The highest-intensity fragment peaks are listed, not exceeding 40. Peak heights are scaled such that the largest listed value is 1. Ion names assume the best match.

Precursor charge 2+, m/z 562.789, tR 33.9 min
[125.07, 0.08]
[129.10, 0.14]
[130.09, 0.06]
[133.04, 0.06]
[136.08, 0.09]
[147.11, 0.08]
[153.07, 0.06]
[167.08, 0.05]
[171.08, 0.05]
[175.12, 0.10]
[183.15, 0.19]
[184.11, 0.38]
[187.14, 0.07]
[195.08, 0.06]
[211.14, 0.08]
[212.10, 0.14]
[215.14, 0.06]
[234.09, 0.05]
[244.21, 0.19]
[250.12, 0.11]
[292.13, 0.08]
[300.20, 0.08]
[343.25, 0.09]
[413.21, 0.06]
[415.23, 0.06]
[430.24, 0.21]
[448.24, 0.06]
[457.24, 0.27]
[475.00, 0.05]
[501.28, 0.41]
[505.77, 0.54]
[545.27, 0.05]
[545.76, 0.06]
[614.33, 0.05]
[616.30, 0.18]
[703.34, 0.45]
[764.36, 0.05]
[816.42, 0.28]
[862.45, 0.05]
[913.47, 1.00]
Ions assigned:
ion	m/z
y1+	175.12
internal PL-CO	183.15
a2+	184.11
b2-NH3+	195.08
internal PL	211.14
b2+	212.10
b3-NH3+	292.13
y4-NH3+	413.21
y4+	430.24
y9-H2O++	448.24
y9++	457.24
y5+	501.28
y10++	505.77
y6+	616.30
y7+	703.34
y8+	816.42
y9+	913.47
Peptide: NPPLSDAPGTR (confident)
Mods: none; Elemental formula: C47H77N15O17; Matched intensity: 73%; Cleavages seen: 8 of 10; Residues whose order the peaks leave open: P8-T10

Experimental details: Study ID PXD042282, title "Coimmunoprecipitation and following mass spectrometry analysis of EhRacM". The material is from Entamoeba histolytica HM-1:IMSS. DSP crosslinking, anti-HA agarose immunoprecipitation, HA-peptide elution; SP3 cleanup, reduction/alkylation, on-bead trypsin digestion; nanoLC C18 reverse-phase, Orbitrap Fusion Lumos DDA with HCD; Mascot/Scaffold search. Experimental condition: strain: HM-1:IMSS; material: trophozoites; genotype: empty vector (pEhEx-HA mock); treatment: DSP crosslinking; medium: BIS medium; extract: anti-HA co-immunoprecipitation eluate. Proteolytic enzyme: trypsin. Data acquired on Orbitrap Fusion Lumos.